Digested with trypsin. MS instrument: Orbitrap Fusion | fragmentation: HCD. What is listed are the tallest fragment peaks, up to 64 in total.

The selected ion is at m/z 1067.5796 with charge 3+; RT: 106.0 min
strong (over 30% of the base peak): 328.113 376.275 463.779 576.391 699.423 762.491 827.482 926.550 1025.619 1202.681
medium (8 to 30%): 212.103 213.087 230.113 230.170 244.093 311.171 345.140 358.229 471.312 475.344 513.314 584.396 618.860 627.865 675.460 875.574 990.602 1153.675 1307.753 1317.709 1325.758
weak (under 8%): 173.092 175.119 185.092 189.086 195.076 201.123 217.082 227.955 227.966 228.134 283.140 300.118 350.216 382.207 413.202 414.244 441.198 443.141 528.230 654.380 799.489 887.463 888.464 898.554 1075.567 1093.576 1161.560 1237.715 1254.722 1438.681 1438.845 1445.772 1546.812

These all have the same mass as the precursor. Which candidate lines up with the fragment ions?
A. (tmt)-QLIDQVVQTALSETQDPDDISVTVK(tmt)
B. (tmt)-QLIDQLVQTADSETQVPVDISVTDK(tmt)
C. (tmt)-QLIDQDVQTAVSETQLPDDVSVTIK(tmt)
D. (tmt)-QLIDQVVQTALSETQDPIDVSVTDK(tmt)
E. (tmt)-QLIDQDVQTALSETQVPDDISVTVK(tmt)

Pick A, (tmt)-QLIDQVVQTALSETQDPDDISVTVK(tmt). Matched b and y ions by option: 22 for A, 7 for B, 9 for C, 16 for D and 13 for E.

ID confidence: high, 99%
Explained peaks:
ion	m/z
int TA	173.092
int DP-CO	185.092
int SE-CO	189.086
int LS	201.123
int QT-H2O	212.103
int DP	213.087
int SE	217.082
int QV	228.134
int QT	230.113
intact tag	230.170
int DQ	244.093
int DPD	328.113
int TQD	345.140
b_1	358.229
y_1	376.275
int PDDI	441.198
int DPDD	443.141
b_2	471.312
y_2	475.344
int PDDIS	528.230
y_3	576.391
b_3	584.396
y_4	675.460
b_4	699.423
y_5	762.491
a_5	799.489
b_5	827.482
y_6	875.574
a_6	898.554
b_6	926.550
y_7	990.602
b_7	1025.619
b_8	1153.675
y_9	1202.681
b_9	1254.722
b_10-H2O	1307.753
y_10	1317.709
b_10	1325.758
b_11	1438.845
y_11	1445.772
y_12	1546.812